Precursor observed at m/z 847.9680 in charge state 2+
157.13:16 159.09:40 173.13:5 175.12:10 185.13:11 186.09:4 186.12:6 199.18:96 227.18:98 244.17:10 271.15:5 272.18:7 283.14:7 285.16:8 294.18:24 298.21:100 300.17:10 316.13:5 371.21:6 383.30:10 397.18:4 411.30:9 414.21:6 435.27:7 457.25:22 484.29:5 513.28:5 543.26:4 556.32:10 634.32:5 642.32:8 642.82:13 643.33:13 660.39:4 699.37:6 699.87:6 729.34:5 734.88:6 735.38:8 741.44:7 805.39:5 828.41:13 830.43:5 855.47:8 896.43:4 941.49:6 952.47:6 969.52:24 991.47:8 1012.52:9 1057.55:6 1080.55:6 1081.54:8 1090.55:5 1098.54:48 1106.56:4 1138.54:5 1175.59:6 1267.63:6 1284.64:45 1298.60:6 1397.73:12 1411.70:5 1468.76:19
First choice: LIALWENNK[Carbamidomethyl]VYFK - probable
Modified residues: carbamidomethylation on K9 | Elemental formula: C82H123N19O20 | Share of listed intensity explained: 74% | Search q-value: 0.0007 | Neutral mass: 1693.921 Da | Order taken from the database: W5-E6, F12-K13
Explained peaks:
157.13 16 internal-IA-CO
159.09 40 imm W
173.13 5 unknown
175.12 10 unknown
185.13 11 internal-IA
186.09 4 unknown
186.12 6 unknown
199.18 96 a2
227.18 98 b2
244.17 10 unknown
271.15 5 unknown
272.18 7 internal-LW-CO
283.14 7 unknown
285.16 8 unknown
294.18 24 y2
298.21 100 b3
300.17 10 internal-LW
316.13 5 internal-WE
371.21 6 internal-ALW
383.30 10 a4
397.18 4 unknown
411.30 9 b4
414.21 6 internal-NNK[Carbamidomethyl]
435.27 7 unknown
457.25 22 y3
484.29 5 internal-IALW
513.28 5 internal-NNK[Carbamidomethyl]V
543.26 4 internal-LWEN
556.32 10 y4
634.32 5 y9-NH3++
642.32 8 unknown
642.82 13 y9++
643.33 13 y9++ iso1
660.39 4 unknown
699.37 6 y10++
699.87 6 y10++ iso1
729.34 5 unknown
734.88 6 y11++
735.38 8 y11++ iso1
741.44 7 y5
805.39 5 unknown
828.41 13 unknown
830.43 5 unknown
855.47 8 y6
896.43 4 unknown
941.49 6 unknown
952.47 6 unknown
969.52 24 y7
991.47 8 unknown
1012.52 9 unknown
1057.55 6 unknown
1080.55 6 y8-H2O
1081.54 8 y8-NH3
1090.55 5 unknown
1098.54 48 unknown
1106.56 4 unknown
1138.54 5 unknown
1175.59 6 unknown
1267.63 6 unknown
1284.64 45 y9
1298.60 6 unknown
1397.73 12 y10
1411.70 5 unknown
1468.76 19 y11

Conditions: The sample originates from Bombyx mori. Experimental condition: material: whole animal; time: pupa, day 3 post-pupation; stage: pupa. The enzyme used for digestion was trypsin. How were the spectra acquired? On Orbitrap Exploris 480, using HCD.